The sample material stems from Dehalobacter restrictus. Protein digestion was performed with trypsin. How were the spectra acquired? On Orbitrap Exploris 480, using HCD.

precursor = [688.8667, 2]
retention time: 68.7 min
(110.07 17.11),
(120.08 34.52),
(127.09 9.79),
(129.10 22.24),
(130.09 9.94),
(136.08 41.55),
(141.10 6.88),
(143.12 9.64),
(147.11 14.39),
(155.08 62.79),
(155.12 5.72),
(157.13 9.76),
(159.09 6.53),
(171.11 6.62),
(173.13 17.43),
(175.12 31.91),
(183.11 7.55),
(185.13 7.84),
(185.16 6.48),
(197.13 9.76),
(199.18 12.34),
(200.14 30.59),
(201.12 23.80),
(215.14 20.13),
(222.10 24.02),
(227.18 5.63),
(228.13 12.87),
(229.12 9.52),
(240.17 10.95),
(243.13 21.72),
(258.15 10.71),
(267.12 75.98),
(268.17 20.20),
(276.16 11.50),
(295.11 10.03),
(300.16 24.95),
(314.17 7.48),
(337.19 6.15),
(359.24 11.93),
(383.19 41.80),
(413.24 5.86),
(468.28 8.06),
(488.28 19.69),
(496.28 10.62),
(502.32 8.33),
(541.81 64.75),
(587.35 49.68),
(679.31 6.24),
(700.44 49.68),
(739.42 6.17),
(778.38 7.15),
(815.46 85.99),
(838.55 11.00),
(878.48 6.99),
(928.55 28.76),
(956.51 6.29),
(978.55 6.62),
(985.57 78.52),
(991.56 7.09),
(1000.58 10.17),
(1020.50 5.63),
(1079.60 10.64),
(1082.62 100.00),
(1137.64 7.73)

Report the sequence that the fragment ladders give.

Given a precursor m/z of 688.8667 and a charge of 2+, the neutral mass equals 1375.719 Da.

y ions, from the C-terminus, starting at water plus a proton (19.018):
y1 175.12: +156.10 = R
y3 359.24: +184.12 = a gap, perhaps A + L/I
y4 488.28: +129.04 = E
y5 587.35: +99.07 = V
y6 700.44: +113.09 = L/I
y7 815.46: +115.02 = D
y8 928.55: +113.09 = L/I
y9 985.57: +57.02 = G
y10 1082.62: +97.05 = P
From the final y ion to the whole peptide (MH+): 294.11 = a gap, perhaps F + M(+15.99), or M + Y

Together the steps give <294.11>PGLDLVE<184.12>R, with each open stretch written as its mass. Read L as L or I.

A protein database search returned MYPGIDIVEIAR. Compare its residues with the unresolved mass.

294.11 = MY (calculated 294.104)
184.12 = IA (calculated 184.121)
The whole peptide comes to 1375.717 Da, against 1375.719 measured.

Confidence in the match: very high, 99%
Fragment ions:
internal-PG-CO 127.09
immonium Y 136.08
internal-GI-CO 143.12
internal-PG 155.08
internal-IA-CO 157.13
internal-GI 171.11
y1 175.12
internal-IA 185.13
internal-ID-CO 201.12
internal-EI-CO 215.14
internal-ID 229.12
internal-EI 243.13
a2 267.12
internal-PGI 268.17
b2 295.11
internal-EIA 314.17
y3 359.24
internal-PGID 383.19
internal-VEIA 413.24
y4 488.28
internal-PGIDI 496.28
y10 2+ 541.81
y5 587.35
y6 700.44
y7 815.46
y8 928.55
y9 985.57
y10 1082.62